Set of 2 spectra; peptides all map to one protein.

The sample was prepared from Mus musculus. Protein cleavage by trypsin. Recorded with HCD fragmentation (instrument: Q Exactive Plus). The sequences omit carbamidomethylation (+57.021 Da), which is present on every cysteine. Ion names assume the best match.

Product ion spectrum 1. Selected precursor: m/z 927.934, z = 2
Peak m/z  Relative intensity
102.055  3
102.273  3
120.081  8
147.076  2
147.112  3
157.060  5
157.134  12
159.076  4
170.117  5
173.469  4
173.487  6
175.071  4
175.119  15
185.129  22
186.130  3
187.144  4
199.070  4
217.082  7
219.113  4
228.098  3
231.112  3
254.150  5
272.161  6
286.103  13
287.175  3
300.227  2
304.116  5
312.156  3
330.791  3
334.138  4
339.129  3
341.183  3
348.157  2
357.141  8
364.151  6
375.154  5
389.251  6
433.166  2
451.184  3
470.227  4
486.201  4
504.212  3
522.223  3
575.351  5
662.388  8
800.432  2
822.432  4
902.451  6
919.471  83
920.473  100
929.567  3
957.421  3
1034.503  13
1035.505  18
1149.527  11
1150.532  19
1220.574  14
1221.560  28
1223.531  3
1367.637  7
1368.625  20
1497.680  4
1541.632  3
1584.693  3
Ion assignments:
* 175.12 = y1 +R
* 389.25 = y2 +K[+86.0368]
* 575.35 = y4 +SV
* 662.39 = y5 +S
* 822.43 = y6 +C
* 919.47 = y7 +P
* 1034.50 = y8 +D
* 1149.53 = y9 +D
* 1220.57 = y10 +A
* 1367.64 = y11 +F
* 185.13 = b2 +IA
* 272.16 = b3 +S
* 902.45 = y7-NH3
* 254.15 = b3-H2O
* 341.18 = b4-H2O
* 470.23 = b5-H2O
* 157.13 = a2
* 286.10 = int(SSE-H2O)
* 304.12 = int(SSE)
* 348.16 = int(EFA)
* 364.15 = int(SEF)
* 375.15 = int(ASSE)
* 451.18 = int(SSEF)
* 102.06 = Imm-E
* 120.08 = Imm-F
* 186.13 = b2 isotope
Peptide call: IASSEFADDPCSSVK[+86.0368]R - 90%

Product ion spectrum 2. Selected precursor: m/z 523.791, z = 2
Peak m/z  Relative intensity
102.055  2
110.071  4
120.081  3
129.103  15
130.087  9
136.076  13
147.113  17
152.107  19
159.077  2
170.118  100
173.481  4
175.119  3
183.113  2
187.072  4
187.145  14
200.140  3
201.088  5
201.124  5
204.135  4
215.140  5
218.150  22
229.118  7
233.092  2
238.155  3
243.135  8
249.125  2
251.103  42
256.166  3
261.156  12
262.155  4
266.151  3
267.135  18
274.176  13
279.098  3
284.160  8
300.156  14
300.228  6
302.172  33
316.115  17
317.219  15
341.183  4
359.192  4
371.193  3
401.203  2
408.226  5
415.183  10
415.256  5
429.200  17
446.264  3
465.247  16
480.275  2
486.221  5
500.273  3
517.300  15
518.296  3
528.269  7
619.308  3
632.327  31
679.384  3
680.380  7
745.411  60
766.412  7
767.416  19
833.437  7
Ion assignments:
* 147.11 = y1 +K
* 218.15 = y2 +A
* 317.22 = y3 +V
* 446.26 = y4 +E
* 517.30 = y5 +A
* 632.33 = y6 +D
* 745.41 = y7 +L
* 480.28 = y8 2+ +K[+86.0368]
* 302.17 = b2 +SK[+86.0368]
* 415.26 = b3 +L
* 129.10 = y1-H2O
* 130.09 = y1-NH3
* 200.14 = y2-H2O
* 201.12 = y2-NH3
* 500.27 = y5-NH3
* 284.16 = b2-H2O
* 274.18 = a2
* 300.16 = int(LDA)
* 316.12 = int(DAE)
* 371.19 = int(AEVA)
* 415.18 = int(DAEV)
* 429.20 = int(LDAE)
* 102.06 = Imm-E
Peptide call: SK[+86.0368]LDAEVAK - 90%

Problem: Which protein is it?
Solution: Catenin alpha-2 (Ctnna2, Q61301).

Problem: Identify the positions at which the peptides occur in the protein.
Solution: IASSEFADDPCSSVKR (105-120), SKLDAEVAK (695-703).

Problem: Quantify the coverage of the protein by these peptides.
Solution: covered=25; length=953 residues; coverage=3%